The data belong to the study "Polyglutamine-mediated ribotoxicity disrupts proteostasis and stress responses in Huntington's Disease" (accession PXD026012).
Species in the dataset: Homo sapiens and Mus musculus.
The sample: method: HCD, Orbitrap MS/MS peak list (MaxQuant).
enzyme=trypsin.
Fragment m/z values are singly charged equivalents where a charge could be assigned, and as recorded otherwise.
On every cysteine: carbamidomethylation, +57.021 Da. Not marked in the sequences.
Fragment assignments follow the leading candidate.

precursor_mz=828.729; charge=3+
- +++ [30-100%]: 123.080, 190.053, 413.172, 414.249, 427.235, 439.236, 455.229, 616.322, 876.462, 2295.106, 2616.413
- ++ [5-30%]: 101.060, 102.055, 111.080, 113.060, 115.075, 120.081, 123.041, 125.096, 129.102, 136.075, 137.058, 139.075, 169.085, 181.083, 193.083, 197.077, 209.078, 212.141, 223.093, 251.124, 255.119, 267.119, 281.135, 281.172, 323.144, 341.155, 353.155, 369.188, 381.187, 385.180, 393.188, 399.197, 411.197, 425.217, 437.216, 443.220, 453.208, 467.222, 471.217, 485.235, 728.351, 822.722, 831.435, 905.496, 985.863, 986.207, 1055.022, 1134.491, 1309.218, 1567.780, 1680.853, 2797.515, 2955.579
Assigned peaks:
2295.106 → y(20)
190.053 → b(1)
876.462 → y(15)++
120.081 → imm. F
443.220 → int LNQS
1680.853 → y(14)
1567.780 → y(13)
102.055 → imm. E
1055.022 → y(18)++
822.722 → p-H2O+++
Sequence: (ac)-M(ox)GEDELALLNQSINEFGDKFR (90%)
Calculated monoisotopic mass: 2483.1639 Da
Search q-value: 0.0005
Protein's organism: Mus musculus
Neutral mass: 2483.165 Da